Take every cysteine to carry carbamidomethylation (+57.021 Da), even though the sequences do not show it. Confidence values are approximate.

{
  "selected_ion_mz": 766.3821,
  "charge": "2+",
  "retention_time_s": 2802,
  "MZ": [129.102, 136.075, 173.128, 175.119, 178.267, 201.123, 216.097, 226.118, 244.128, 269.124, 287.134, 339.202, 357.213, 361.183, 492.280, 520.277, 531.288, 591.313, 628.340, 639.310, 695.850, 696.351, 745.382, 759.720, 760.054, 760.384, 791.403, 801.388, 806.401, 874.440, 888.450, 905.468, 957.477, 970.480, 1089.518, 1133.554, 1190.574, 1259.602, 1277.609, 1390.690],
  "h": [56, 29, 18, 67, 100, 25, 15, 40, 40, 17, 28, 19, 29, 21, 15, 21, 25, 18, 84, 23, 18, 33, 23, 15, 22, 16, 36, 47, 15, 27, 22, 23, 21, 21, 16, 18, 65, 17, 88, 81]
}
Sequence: IDLTSEQAEQLER
Match probability: 90%
Theoretical neutral mass: 1530.7526 Da | Explained intensity: 17% | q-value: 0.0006 | Measured neutral mass: 1530.750 Da
Fragment annotation: y1 at 175.119; y6 at 745.382; y9 at 1089.518; y10 at 1190.574; y2-17 at 287.134; a2 at 201.123

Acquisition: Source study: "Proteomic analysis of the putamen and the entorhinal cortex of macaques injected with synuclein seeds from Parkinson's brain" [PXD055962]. Conditions of this sample: organism: Papio (baboon). Peptides were produced with trypsin as the protease. The fragmentation method was HCD, and the measurements were made on Orbitrap Fusion Lumos.